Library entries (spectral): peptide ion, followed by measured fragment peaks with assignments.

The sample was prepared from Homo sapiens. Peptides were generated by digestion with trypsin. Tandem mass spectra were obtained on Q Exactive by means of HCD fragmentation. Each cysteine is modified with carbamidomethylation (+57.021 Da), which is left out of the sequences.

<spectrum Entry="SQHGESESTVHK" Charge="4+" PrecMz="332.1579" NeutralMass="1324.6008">
<peak_list>
  <p mz="101.071" intensity="6" annotation="imm Q"/>
  <p mz="102.055" intensity="37" annotation="imm E"/>
  <p mz="105.066" intensity="6"/>
  <p mz="110.071" intensity="100" annotation="imm H"/>
  <p mz="112.087" intensity="3"/>
  <p mz="113.071" intensity="21"/>
  <p mz="115.087" intensity="20"/>
  <p mz="116.071" intensity="7"/>
  <p mz="120.081" intensity="35"/>
  <p mz="125.071" intensity="4"/>
  <p mz="126.055" intensity="9"/>
  <p mz="127.050" intensity="4"/>
  <p mz="129.102" intensity="31" annotation="y1-H2O"/>
  <p mz="130.050" intensity="10"/>
  <p mz="130.086" intensity="19" annotation="y1-NH3"/>
  <p mz="136.076" intensity="7"/>
  <p mz="138.066" intensity="3"/>
  <p mz="141.066" intensity="14"/>
  <p mz="143.081" intensity="5"/>
  <p mz="143.118" intensity="54"/>
  <p mz="147.113" intensity="27" annotation="y1"/>
  <p mz="148.076" intensity="4"/>
  <p mz="153.066" intensity="5"/>
  <p mz="154.050" intensity="5"/>
  <p mz="156.077" intensity="19"/>
  <p mz="158.092" intensity="5"/>
  <p mz="159.076" intensity="9"/>
  <p mz="161.092" intensity="4"/>
  <p mz="166.061" intensity="8"/>
  <p mz="167.093" intensity="4"/>
  <p mz="171.077" intensity="12"/>
  <p mz="173.129" intensity="4"/>
  <p mz="175.119" intensity="35"/>
  <p mz="181.061" intensity="5"/>
  <p mz="187.071" intensity="5"/>
  <p mz="189.087" intensity="16"/>
  <p mz="191.118" intensity="23"/>
  <p mz="193.097" intensity="12"/>
  <p mz="195.088" intensity="6"/>
  <p mz="199.072" intensity="11" annotation="b2-NH3"/>
  <p mz="204.134" intensity="8"/>
  <p mz="205.095" intensity="3"/>
  <p mz="209.129" intensity="4"/>
  <p mz="214.155" intensity="9"/>
  <p mz="217.082" intensity="11"/>
  <p mz="219.112" intensity="3"/>
  <p mz="221.103" intensity="14"/>
  <p mz="226.155" intensity="65"/>
  <p mz="229.593" intensity="4"/>
  <p mz="237.135" intensity="15"/>
  <p mz="238.598" intensity="5"/>
  <p mz="242.150" intensity="3"/>
  <p mz="243.110" intensity="3"/>
  <p mz="248.112" intensity="6"/>
  <p mz="248.150" intensity="3"/>
  <p mz="249.098" intensity="25"/>
  <p mz="252.642" intensity="5"/>
  <p mz="254.150" intensity="9"/>
  <p mz="255.147" intensity="4"/>
  <p mz="258.144" intensity="3"/>
  <p mz="259.640" intensity="4"/>
  <p mz="266.161" intensity="21" annotation="y2-H2O"/>
  <p mz="276.170" intensity="3"/>
  <p mz="279.156" intensity="5"/>
  <p mz="284.172" intensity="36" annotation="y2"/>
  <p mz="286.165" intensity="4" annotation="y5++"/>
  <p mz="304.162" intensity="9"/>
  <p mz="306.119" intensity="11"/>
  <p mz="313.664" intensity="5"/>
  <p mz="314.157" intensity="6"/>
  <p mz="315.166" intensity="6"/>
  <p mz="322.672" intensity="21"/>
  <p mz="324.127" intensity="3"/>
  <p mz="329.194" intensity="13"/>
  <p mz="335.145" intensity="3" annotation="b3-H2O"/>
  <p mz="338.182" intensity="7" annotation="int(TVH)"/>
  <p mz="383.240" intensity="12" annotation="y3"/>
  <p mz="391.194" intensity="90"/>
  <p mz="393.154" intensity="3" annotation="b4-NH3"/>
  <p mz="407.161" intensity="3"/>
  <p mz="425.214" intensity="4" annotation="int(STVH)"/>
  <p mz="429.211" intensity="4"/>
  <p mz="435.163" intensity="9"/>
  <p mz="436.202" intensity="5"/>
  <p mz="443.231" intensity="4"/>
  <p mz="446.236" intensity="17"/>
  <p mz="484.288" intensity="8" annotation="y4"/>
  <p mz="486.171" intensity="3"/>
  <p mz="493.219" intensity="25"/>
  <p mz="504.186" intensity="7"/>
  <p mz="504.278" intensity="18"/>
  <p mz="505.216" intensity="7"/>
  <p mz="518.276" intensity="3"/>
  <p mz="521.211" intensity="3" annotation="b5-H2O"/>
  <p mz="522.196" intensity="9" annotation="b5-NH3"/>
  <p mz="530.260" intensity="4"/>
  <p mz="539.220" intensity="5" annotation="b5"/>
  <p mz="549.288" intensity="4"/>
  <p mz="571.321" intensity="15" annotation="y5"/>
  <p mz="593.305" intensity="7"/>
</peak_list>
</spectrum>
Estimated probability: 99%

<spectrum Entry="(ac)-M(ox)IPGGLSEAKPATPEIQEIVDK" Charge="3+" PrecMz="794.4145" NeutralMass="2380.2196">
<peak_list>
  <p mz="101.071" intensity="4" annotation="imm Q"/>
  <p mz="102.055" intensity="2" annotation="imm E"/>
  <p mz="110.071" intensity="2"/>
  <p mz="120.081" intensity="5"/>
  <p mz="127.087" intensity="1"/>
  <p mz="129.102" intensity="21" annotation="y1-H2O"/>
  <p mz="130.087" intensity="3" annotation="y1-NH3"/>
  <p mz="133.086" intensity="1"/>
  <p mz="136.076" intensity="3"/>
  <p mz="141.102" intensity="2"/>
  <p mz="143.118" intensity="45"/>
  <p mz="147.113" intensity="7" annotation="y1"/>
  <p mz="148.043" intensity="1"/>
  <p mz="155.082" intensity="4"/>
  <p mz="157.134" intensity="1"/>
  <p mz="162.059" intensity="5" annotation="a1"/>
  <p mz="169.097" intensity="3"/>
  <p mz="175.119" intensity="2"/>
  <p mz="183.149" intensity="1"/>
  <p mz="185.129" intensity="2"/>
  <p mz="187.108" intensity="4"/>
  <p mz="188.140" intensity="12"/>
  <p mz="190.053" intensity="100" annotation="b1"/>
  <p mz="192.048" intensity="4"/>
  <p mz="197.129" intensity="2"/>
  <p mz="200.139" intensity="5"/>
  <p mz="201.124" intensity="3"/>
  <p mz="204.134" intensity="2"/>
  <p mz="212.103" intensity="10" annotation="int(PGG)"/>
  <p mz="216.098" intensity="2"/>
  <p mz="217.082" intensity="2"/>
  <p mz="225.124" intensity="3"/>
  <p mz="226.120" intensity="2"/>
  <p mz="227.102" intensity="2"/>
  <p mz="228.098" intensity="4"/>
  <p mz="228.133" intensity="2" annotation="int(GGL)"/>
  <p mz="228.170" intensity="3"/>
  <p mz="242.150" intensity="2"/>
  <p mz="244.129" intensity="1" annotation="y2-H2O"/>
  <p mz="246.109" intensity="2"/>
  <p mz="249.159" intensity="2"/>
  <p mz="254.149" intensity="4"/>
  <p mz="256.202" intensity="2"/>
  <p mz="258.108" intensity="2"/>
  <p mz="261.972" intensity="2"/>
  <p mz="262.140" intensity="5" annotation="y2"/>
  <p mz="270.145" intensity="3" annotation="int(PAT)"/>
  <p mz="271.176" intensity="3"/>
  <p mz="275.143" intensity="4" annotation="a2"/>
  <p mz="297.192" intensity="7" annotation="int(AKP)"/>
  <p mz="299.136" intensity="6"/>
  <p mz="299.172" intensity="30"/>
  <p mz="303.138" intensity="8" annotation="b2"/>
  <p mz="317.146" intensity="12"/>
  <p mz="325.188" intensity="8" annotation="int(IPGG)"/>
  <p mz="353.218" intensity="2"/>
  <p mz="361.209" intensity="4" annotation="y3"/>
  <p mz="371.195" intensity="1" annotation="int(EIQ)"/>
  <p mz="398.241" intensity="17" annotation="int(KPAT)"/>
  <p mz="412.220" intensity="3" annotation="int(PGGLS)"/>
  <p mz="416.216" intensity="2" annotation="int(SEAK)"/>
  <p mz="430.230" intensity="7"/>
  <p mz="474.292" intensity="3" annotation="y4"/>
  <p mz="496.263" intensity="1"/>
  <p mz="499.252" intensity="8"/>
  <p mz="511.328" intensity="3"/>
  <p mz="517.261" intensity="3"/>
  <p mz="523.254" intensity="2"/>
  <p mz="535.789" intensity="3" annotation="y9++"/>
  <p mz="541.262" intensity="3" annotation="int(PGGLSE)"/>
  <p mz="584.309" intensity="2"/>
  <p mz="597.287" intensity="2" annotation="int(PEIQE)"/>
  <p mz="603.336" intensity="2" annotation="y5"/>
  <p mz="612.299" intensity="5"/>
  <p mz="616.331" intensity="3"/>
  <p mz="693.704" intensity="2" annotation="y20+++"/>
  <p mz="694.036" intensity="3" annotation="y20+++ isotope"/>
  <p mz="715.398" intensity="2"/>
  <p mz="731.400" intensity="2" annotation="y6"/>
  <p mz="740.394" intensity="10"/>
  <p mz="741.929" intensity="3"/>
  <p mz="742.432" intensity="3"/>
  <p mz="803.408" intensity="2"/>
  <p mz="820.507" intensity="3"/>
  <p mz="844.473" intensity="2" annotation="y7"/>
  <p mz="878.460" intensity="2"/>
  <p mz="908.489" intensity="1"/>
  <p mz="915.509" intensity="2"/>
  <p mz="972.535" intensity="9"/>
  <p mz="991.528" intensity="2" annotation="y19++"/>
  <p mz="1009.538" intensity="3"/>
  <p mz="1040.057" intensity="7" annotation="y20++"/>
  <p mz="1040.556" intensity="12" annotation="y20++ isotope"/>
  <p mz="1065.506" intensity="2"/>
  <p mz="1070.576" intensity="9" annotation="y9"/>
  <p mz="1085.618" intensity="10"/>
  <p mz="1097.095" intensity="2"/>
  <p mz="1171.624" intensity="2" annotation="y10"/>
  <p mz="1184.689" intensity="10"/>
  <p mz="1339.711" intensity="11" annotation="y12"/>
</peak_list>
</spectrum>
Estimated probability: 99%